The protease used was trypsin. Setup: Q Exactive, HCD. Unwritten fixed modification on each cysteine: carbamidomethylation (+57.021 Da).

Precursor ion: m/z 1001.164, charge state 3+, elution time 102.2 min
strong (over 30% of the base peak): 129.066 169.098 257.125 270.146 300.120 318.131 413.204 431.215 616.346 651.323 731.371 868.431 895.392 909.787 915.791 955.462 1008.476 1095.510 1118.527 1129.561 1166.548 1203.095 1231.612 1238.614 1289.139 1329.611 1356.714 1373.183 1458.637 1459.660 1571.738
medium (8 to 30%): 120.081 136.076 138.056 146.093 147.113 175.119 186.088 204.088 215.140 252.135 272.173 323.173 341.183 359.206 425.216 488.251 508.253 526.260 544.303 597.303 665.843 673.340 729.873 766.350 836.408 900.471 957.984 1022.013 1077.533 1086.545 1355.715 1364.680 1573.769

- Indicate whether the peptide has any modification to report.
  Yes: deamidation on N23.

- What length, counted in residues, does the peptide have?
  Residue count: 29.

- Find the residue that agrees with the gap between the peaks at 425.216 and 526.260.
  The gap amounts to 101.044; the matching residue is threonine (T) at residue mass 101.048.

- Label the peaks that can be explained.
  m/z 616.346: y(6)
m/z 915.791: y(26)³⁺
m/z 1129.561: y(21)²⁺
m/z 1373.183: y(26)²⁺
m/z 257.125: b(3)
m/z 1203.095: y(22)²⁺
m/z 955.462: y(9)
m/z 731.371: y(7)
m/z 1118.527: y(10)
m/z 1231.612: y(11)
m/z 270.146: int(PAT)
m/z 1238.614: y(23)²⁺
m/z 868.431: y(8)
m/z 129.066: b(2)
m/z 1289.139: y(24)²⁺
m/z 169.098: int(PA)
m/z 341.183: int(PATA)
m/z 136.076: Imm-Y
m/z 729.873: y(14)²⁺
m/z 272.173: y(2)
m/z 252.135: int(PAT-H2O)
m/z 488.251: int(PATAF)
m/z 1573.769: y(15)
m/z 175.119: y(1)
m/z 359.206: y(3)
m/z 186.088: int(GQ)
m/z 526.260: b(6)
m/z 425.216: b(5)
m/z 957.984: y(18)²⁺
m/z 1022.013: y(19)²⁺
m/z 1077.533: y(20)-NH3²⁺
m/z 120.081: Imm-F
m/z 1364.680: y(26)-NH3²⁺
m/z 508.253: b(6)-H2O
m/z 597.303: b(7)
m/z 900.471: y(17)²⁺
m/z 665.843: y(12)²⁺

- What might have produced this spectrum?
  #1 AGQPATAFSQQDLLDGAVLYSHN(+0.98)GSLSPR [secure]